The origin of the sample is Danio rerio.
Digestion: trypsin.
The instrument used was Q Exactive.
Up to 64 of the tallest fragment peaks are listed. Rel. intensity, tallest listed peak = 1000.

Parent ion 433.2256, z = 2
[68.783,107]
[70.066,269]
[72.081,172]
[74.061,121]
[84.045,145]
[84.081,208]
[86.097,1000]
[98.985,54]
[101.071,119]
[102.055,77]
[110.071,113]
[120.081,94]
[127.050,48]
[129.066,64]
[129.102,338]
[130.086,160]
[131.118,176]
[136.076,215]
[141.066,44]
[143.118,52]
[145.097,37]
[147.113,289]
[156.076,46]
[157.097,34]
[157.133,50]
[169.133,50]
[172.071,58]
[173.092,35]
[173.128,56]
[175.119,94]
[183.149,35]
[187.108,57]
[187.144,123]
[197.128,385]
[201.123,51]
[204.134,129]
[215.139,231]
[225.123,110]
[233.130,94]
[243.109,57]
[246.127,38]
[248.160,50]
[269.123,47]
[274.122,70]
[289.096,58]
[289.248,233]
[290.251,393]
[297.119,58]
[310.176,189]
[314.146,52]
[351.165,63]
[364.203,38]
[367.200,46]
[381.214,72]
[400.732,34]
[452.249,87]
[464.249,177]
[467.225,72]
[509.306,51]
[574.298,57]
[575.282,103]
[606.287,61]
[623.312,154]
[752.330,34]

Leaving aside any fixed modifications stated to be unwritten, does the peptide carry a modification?
Nope.

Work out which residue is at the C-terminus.
It is lysine (K).

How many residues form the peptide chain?
8 residues in total.

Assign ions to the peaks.
y1 at 147.113, y2 at 310.176, y3 at 381.214, y4 at 452.249, y6 at 623.312, y1-H2O at 129.102, y1-NH3 at 130.086, y6-NH3 at 606.287, b2-H2O at 225.123, b5-H2O at 467.225, a1 at 102.055, a2 at 215.139, internal GNA at 243.109, internal GNAA at 314.146, immonium E-H2O at 84.045, immonium K-NH3 at 84.081, immonium L/I at 86.097, immonium Y at 136.076

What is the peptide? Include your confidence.
ELGNAAYK
Estimated probability: 99%

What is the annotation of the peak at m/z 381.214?
What appears at m/z 381.214 is y3, namely the last 3 residues (AYK), charge 1+.

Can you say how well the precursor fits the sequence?
+2.9 ppm, based on a calculated m/z of 433.2243.

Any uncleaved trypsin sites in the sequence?
No site was missed.

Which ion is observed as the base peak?
Peak at m/z 86.097, assigned immonium L/I: the immonium ion of leucine or isoleucine.